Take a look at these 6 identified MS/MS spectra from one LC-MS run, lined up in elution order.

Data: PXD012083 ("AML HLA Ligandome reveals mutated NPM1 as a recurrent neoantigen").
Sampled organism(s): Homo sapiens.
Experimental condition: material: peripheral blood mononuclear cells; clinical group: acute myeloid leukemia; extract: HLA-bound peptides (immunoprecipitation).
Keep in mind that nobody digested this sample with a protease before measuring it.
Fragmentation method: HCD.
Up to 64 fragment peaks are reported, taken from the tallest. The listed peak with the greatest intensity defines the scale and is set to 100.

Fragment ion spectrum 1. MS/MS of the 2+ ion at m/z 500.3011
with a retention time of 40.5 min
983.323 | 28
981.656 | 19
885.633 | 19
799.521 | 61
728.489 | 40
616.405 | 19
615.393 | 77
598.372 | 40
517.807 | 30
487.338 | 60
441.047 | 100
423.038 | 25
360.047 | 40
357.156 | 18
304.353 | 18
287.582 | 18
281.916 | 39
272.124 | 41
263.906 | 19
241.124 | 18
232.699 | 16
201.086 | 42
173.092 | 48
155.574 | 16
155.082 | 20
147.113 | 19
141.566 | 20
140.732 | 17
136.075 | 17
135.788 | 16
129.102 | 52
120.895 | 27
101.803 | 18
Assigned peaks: y1 +K = 147.113; y4 +AIR = 487.338; y5 +Q = 615.393; y6 +L = 728.489; y7 +A = 799.521; b2 +EA = 201.086; b3 +A = 272.124; y1-H2O = 129.102; y5-NH3 = 598.372; a2 = 173.092
Possible sequences:
- EAALQAIRK: confident
Formula: C43H78N14O13 | Calculated mass: 998.5873 Da | Intensity explained: 45% | Precursor neutral mass: 998.588 Da | Order not shown by the fragments: E1-A2, A6-R8

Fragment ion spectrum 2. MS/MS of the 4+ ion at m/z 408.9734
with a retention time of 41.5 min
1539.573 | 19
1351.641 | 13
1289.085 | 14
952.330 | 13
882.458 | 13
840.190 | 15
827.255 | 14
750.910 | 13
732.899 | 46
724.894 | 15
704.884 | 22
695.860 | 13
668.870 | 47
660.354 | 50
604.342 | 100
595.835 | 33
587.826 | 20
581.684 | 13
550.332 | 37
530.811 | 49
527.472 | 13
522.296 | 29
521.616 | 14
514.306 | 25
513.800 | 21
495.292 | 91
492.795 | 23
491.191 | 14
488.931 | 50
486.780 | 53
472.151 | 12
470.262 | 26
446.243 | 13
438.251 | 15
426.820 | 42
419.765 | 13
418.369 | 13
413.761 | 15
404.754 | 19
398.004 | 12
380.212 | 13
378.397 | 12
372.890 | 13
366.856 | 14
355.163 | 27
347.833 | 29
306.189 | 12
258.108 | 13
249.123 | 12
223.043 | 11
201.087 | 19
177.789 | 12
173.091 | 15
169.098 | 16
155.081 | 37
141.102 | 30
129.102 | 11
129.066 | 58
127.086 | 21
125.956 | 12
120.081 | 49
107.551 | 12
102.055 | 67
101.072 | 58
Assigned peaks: y7^2+ = 495.292; y8^2+ +A = 530.811; y9^2+ +F = 604.342; y10^2+ +E = 668.870; y10^3+ = 446.243; y12^2+ +GA = 732.899; y12^3+ = 488.931; b2 +AP = 169.098; y6-NH3^2+ = 438.251; y7-NH3^2+ = 486.780; y8-NH3^2+ = 522.296; y9-NH3^2+ = 595.835; y10-NH3^2+ = 660.354; y11-NH3^2+ = 695.860; a2 = 141.102; internal GA-CO = 101.072; internal PG-CO = 127.086; internal GA = 129.066; internal PG = 155.081; internal AE-CO = 173.091; internal AE = 201.087; internal GAE = 258.108; internal PGAE = 355.163; Imm-E = 102.055; Imm-F = 120.081
Possible sequences:
- APGAEFAPNKRRRY: probable
Formula: C72H113N25O19 | Calculated mass: 1631.8645 Da | Intensity explained: 61% | Precursor neutral mass: 1631.864 Da | Order not shown by the fragments: A1-P2, G3-A4, P8-Y14

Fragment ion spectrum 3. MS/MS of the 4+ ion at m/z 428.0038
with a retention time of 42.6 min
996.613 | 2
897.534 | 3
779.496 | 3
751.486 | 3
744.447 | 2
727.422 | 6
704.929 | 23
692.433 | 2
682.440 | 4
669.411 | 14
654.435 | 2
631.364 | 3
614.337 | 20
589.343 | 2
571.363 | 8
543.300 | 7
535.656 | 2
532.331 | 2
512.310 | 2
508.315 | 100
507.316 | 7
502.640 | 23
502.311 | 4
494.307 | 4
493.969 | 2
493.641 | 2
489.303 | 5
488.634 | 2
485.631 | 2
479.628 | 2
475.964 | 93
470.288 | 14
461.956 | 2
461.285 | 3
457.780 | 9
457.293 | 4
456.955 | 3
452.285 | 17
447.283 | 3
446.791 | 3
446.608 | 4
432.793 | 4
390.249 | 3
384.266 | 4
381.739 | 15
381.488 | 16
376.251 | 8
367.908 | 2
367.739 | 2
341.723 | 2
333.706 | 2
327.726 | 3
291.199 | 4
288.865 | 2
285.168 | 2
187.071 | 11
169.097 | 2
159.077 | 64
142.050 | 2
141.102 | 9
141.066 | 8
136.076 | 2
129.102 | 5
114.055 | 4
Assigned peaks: y6 = 631.364; y7 +I = 744.447; y9^2+ +GL = 457.780; y10^2+ +V = 507.316; y11^2+ +K = 571.363; y13^3+ +GR = 452.285; y14^3+ +A = 475.964; y15^3+ +P = 508.315; y15^4+ = 381.488; b2 +DA = 187.071; y5-NH3 = 543.300; y6-NH3 = 614.337; y7-NH3 = 727.422; y9-NH3 = 897.534; y13-NH3^2+ = 669.411; y14-NH3^2+ = 704.929; a2 = 159.077; internal AP-CO = 141.102; internal AP = 169.097; internal AGR = 285.168; y15^4+ isotope = 381.739
Possible sequences:
- DAPAGRKVGLIAARRTG: confident
Formula: C72H129N27O21 | Calculated mass: 1707.9856 Da | Intensity explained: 73% | Precursor neutral mass: 1707.986 Da | Order not shown by the fragments: D1-A2, G5-R6, G9-L10, A12-G17

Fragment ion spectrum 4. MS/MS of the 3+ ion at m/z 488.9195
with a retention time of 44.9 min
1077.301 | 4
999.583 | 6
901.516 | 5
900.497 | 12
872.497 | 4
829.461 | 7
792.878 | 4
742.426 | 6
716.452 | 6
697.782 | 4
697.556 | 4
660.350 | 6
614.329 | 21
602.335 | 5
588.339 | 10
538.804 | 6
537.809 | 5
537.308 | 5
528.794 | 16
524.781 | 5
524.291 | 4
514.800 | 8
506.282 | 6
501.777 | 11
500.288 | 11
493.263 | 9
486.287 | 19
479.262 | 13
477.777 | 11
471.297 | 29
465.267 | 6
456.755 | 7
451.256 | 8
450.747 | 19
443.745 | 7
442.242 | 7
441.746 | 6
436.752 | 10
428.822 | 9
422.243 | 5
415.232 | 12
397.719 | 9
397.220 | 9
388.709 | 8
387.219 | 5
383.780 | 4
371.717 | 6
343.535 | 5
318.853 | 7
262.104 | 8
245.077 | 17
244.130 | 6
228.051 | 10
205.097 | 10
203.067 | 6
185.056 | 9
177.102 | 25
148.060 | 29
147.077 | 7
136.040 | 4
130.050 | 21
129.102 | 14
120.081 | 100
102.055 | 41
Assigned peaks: y1 +E = 148.060; y2 +N = 262.104; b2 +KD = 244.130; b5 +RVD = 614.329; b6 +K = 742.426; b6^2+ = 371.717; b7 +S = 829.461; b7^2+ = 415.232; b8 +A = 900.497; b8^2+ = 450.747; b9 +V = 999.583; b9^2+ = 500.288; b10^2+ +G = 528.794; b11^2+ +F = 602.335; y1-H2O = 130.050; y2-NH3 = 245.077; b8-H2O^2+ = 441.746; b8-NH3^2+ = 442.242; a8 = 872.497; internal GF-CO = 177.102; internal GF = 205.097; Imm-E = 102.055; Imm-F = 120.081
Possible sequences:
- KDRVDKSAVGFNE: confident
Formula: C62H101N19O22 | Calculated mass: 1463.7369 Da | Intensity explained: 55% | Precursor neutral mass: 1463.737 Da | Order not shown by the fragments: K1-D2, R3-D5

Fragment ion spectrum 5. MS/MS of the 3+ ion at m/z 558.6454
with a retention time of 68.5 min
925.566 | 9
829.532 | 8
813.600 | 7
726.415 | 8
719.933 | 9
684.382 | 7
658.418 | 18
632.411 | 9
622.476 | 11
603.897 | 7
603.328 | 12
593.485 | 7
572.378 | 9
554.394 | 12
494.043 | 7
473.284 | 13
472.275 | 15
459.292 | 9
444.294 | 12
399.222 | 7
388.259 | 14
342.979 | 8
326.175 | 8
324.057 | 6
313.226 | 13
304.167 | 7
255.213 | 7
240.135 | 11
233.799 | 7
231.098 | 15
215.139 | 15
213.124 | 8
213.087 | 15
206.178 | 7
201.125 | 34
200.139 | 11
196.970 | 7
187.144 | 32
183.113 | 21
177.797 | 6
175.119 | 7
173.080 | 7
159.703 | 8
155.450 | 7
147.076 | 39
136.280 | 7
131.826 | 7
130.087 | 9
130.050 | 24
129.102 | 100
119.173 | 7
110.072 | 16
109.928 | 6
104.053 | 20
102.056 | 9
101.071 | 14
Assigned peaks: y1 +Q = 147.076; y3 +KL = 388.259; y4 +A = 459.292; y5 +L = 572.378; b4 = 472.275; b5 +M = 603.328; y1-NH3 = 130.050; b2-H2O = 240.135; internal KLA = 313.226; Imm-Q = 101.071; Imm-E = 102.056; Imm-M = 104.053
Possible sequences:
- KETIMNQEKLAKLQ: probable
Formula: C72H128N20O23S | Calculated mass: 1672.9182 Da | Intensity explained: 25% | Precursor neutral mass: 1672.914 Da | Order not shown by the fragments: K1-I4, N6-K9, K12-L13

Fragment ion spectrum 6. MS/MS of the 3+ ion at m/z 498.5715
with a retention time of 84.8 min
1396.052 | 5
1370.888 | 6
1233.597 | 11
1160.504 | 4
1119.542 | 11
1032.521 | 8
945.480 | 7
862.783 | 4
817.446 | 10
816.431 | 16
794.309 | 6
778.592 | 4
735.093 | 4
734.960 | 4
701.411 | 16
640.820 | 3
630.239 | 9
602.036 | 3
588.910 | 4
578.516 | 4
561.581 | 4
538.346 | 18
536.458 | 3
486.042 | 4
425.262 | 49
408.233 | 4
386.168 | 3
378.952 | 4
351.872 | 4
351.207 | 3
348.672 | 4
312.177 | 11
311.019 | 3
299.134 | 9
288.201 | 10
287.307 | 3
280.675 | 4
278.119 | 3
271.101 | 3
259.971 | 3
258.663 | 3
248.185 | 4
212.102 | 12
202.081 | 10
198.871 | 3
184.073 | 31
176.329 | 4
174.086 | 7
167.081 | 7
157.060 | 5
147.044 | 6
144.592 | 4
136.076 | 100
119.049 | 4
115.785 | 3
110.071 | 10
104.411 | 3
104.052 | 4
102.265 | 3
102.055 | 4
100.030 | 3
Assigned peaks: y2 +RI = 288.201; y3 +H = 425.262; y4 +I = 538.346; y5 +Y = 701.411; y5^2+ = 351.207; y6 +D = 816.431; y7 +E = 945.480; y8 +S = 1032.521; y9 +S = 1119.542; y10 +N = 1233.597; y3-NH3 = 408.233; internal NS-CO = 174.086; internal NS-H2O = 184.073; internal NS = 202.081; internal PN = 212.102; internal PNS = 299.134; internal PNSS = 386.168; internal PNSSED = 630.239; Imm-E = 102.055; Imm-H = 110.071; Imm-Y = 136.076
Possible sequences:
- YPNSSEDYIHRI: confident
Formula: C66H96N18O22 | Calculated mass: 1492.6947 Da | Intensity explained: 67% | Precursor neutral mass: 1492.693 Da | Order not shown by the fragments: Y1-P2, R11-I12